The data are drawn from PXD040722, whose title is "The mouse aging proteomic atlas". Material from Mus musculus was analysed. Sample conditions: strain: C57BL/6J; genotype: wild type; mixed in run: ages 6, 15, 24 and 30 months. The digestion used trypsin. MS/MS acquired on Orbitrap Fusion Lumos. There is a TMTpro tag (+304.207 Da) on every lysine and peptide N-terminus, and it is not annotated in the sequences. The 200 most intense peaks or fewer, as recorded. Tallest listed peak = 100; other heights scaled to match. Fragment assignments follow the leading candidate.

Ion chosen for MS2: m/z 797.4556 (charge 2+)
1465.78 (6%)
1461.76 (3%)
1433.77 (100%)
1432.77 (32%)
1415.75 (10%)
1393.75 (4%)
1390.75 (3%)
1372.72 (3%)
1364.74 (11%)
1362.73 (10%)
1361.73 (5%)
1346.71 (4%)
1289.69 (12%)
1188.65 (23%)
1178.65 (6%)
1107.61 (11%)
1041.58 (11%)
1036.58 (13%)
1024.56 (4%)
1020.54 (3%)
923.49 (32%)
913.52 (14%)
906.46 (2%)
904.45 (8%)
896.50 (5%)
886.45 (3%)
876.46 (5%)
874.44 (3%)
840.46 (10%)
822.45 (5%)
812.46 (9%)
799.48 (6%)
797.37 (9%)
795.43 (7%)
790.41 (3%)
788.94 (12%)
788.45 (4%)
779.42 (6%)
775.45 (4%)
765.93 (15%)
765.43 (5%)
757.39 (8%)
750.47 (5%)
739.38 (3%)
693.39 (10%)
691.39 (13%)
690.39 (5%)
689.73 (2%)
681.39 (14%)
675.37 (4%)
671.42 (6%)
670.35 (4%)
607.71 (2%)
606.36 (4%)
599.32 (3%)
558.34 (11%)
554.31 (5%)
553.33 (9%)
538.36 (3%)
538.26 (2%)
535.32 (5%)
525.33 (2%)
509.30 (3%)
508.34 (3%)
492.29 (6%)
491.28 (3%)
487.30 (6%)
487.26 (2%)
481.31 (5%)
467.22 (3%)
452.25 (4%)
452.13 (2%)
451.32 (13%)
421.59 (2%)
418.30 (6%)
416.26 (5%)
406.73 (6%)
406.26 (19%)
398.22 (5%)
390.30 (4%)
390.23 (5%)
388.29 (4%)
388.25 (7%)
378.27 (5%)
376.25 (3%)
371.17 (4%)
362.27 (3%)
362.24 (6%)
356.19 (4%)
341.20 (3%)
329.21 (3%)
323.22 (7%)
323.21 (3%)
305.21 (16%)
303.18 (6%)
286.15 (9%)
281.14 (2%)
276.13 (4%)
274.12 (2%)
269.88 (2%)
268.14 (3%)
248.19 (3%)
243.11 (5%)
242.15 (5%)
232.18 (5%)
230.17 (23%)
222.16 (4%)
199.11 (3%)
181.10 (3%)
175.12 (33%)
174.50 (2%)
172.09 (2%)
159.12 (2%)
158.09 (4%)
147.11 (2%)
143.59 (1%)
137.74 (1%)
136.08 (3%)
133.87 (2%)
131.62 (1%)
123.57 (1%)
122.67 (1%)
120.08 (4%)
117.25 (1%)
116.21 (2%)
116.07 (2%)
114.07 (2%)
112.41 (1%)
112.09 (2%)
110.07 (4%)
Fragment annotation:
* 175.12 = y1
* 303.18 = y2
* 416.26 = y3
* 487.30 = y4
* 558.34 = y5
* 671.42 = y6
* 799.48 = y7
* 913.52 = y8
* 1041.58 = y9
* 1188.65 = y10
* 406.26 = b1
* 553.33 = b2
* 681.39 = b3
* 795.43 = b4
* 923.49 = b5
* 1036.58 = b6
* 1107.61 = b7
* 1178.65 = b8
* 158.09 = y1-NH3
* 286.15 = y2-NH3
* 896.50 = y8-NH3
* 1024.56 = y9-NH3
* 535.32 = b2-H2O
* 906.46 = b5-NH3
* 378.27 = a1
* 525.33 = a2
* 788.45 = precursor-H2O(2+)
* 788.94 = precursor-NH3(2+)
* 356.19 = internal NQI
* 371.17 = internal QNQ
* 112.09 = immonium R-NH3
* 120.08 = immonium F
* 305.21 = tag ion
Proposed peptide: TFQNQIAAIQR (99%)
Mods: only the fixed ones
From protein: Integrator complex subunit 1 (Ints1, Q6P4S8)
Protein positions: 579-589
Neutral mass: 1592.897 Da